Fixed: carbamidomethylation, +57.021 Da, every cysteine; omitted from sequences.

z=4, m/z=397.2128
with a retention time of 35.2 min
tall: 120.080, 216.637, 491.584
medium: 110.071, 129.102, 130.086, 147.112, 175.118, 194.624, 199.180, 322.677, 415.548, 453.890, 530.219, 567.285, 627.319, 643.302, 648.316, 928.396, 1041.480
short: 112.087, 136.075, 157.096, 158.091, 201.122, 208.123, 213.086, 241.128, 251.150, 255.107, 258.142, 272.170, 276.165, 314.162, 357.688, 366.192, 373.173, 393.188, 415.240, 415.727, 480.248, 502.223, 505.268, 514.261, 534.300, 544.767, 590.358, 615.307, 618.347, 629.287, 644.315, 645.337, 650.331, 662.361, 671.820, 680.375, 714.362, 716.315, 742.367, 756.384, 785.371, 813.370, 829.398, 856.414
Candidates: {"LIDREEVSPDTRR": 0.99}
PTMs: none; Formula: C65H112N22O24; Theoretical neutral mass: 1584.8220 Da; Precursor mass error: +0.1 ppm; Protein: NADH-cytochrome b5 reductase (MEDL_24810, A0A8S3RX71); Residues: 52-64; Taxon: Mytilus edulis; Neutral mass: 1584.822 Da; Residues whose order the peaks leave open: P9-D10, T11-R12
Fragment annotation:
175.118,y1
216.637,y3++
322.677,y5++
366.192,y6++
415.727,y7++
480.248,y8++
544.767,y9++
415.548,y10+++
453.890,y11+++
491.584,y12+++
756.384,b6
158.091,y1-NH3
415.240,y3-NH3
208.123,y3-NH3++
627.319,y5-NH3
314.162,y5-NH3++
671.820,y11-NH3++
199.180,a2
213.086,int(PD)
514.261,int(IDRE)
530.219,int(DREE)
112.087,Imm-R-NH3

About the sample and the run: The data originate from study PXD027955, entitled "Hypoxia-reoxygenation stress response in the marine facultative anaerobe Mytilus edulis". The sample originates from Mytilus edulis. Protein digestion was performed with trypsin. The measurements were made on Q Exactive.